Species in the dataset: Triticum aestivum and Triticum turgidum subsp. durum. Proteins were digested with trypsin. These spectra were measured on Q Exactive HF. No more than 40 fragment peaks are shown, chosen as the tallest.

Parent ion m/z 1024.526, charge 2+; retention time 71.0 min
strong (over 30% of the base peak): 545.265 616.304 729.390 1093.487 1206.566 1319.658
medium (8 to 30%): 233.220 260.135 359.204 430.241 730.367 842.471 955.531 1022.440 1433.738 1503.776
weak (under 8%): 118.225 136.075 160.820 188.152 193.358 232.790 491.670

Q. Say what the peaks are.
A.
1022.440 → y9
1093.487 → y10
1206.566 → y11
1319.658 → y12
1503.776 → y14
260.135 → b1
359.204 → b2
430.241 → b3
545.265 → b4
616.304 → b5
729.390 → b6
842.471 → b7
136.075 → imm(Y)

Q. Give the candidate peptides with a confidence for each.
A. (itraq4)-DVADALLLAYENPEASGR (0.99)